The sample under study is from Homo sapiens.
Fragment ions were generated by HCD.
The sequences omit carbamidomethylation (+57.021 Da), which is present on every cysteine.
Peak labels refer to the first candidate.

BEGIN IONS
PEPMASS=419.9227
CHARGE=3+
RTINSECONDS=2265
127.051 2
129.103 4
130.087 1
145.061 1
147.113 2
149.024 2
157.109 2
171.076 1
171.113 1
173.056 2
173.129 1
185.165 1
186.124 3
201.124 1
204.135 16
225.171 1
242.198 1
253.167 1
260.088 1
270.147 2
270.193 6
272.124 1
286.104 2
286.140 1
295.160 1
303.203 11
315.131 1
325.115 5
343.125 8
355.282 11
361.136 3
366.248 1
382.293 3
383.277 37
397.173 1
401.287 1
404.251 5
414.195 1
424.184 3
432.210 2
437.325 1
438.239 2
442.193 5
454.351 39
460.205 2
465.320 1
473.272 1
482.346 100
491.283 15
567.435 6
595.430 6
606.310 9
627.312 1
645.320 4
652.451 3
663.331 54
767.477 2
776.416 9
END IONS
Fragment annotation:
- y1-H2O, 129.10
- y1-NH3, 130.09
- int(GD-CO), 145.06
- y1, 147.11
- int(IG), 171.11
- int(GD), 173.06
- int(TV-CO), 173.13
- y2-H2O, 186.12
- int(TV), 201.12
- y2, 204.14
- a2, 242.20
- b2-NH3, 253.17
- int(GDS), 260.09
- b2, 270.19
- int(IGD), 286.14
- y3, 303.20
- a3, 355.28
- int(GDST), 361.14
- b3-NH3, 366.25
- b3, 383.28
- y4, 404.25
- a4, 454.35
- b4-NH3, 465.32
- y5-H2O, 473.27
- b4, 482.35
- y5, 491.28
- a5, 567.44
- b5, 595.43
- y6, 606.31
- y7-H2O, 645.32
- b6, 652.45
- y7, 663.33
- b7, 767.48
- y8, 776.42
Best hit: RLIVIGDSTVGK, 0.99
Mods: none
Elemental formula: C55H100N16O17
Mass error: +0.8 ppm
Bond coverage: 10 of 11
Observed mass: 1256.746 Da
Residues the ladder does not order: R1-L2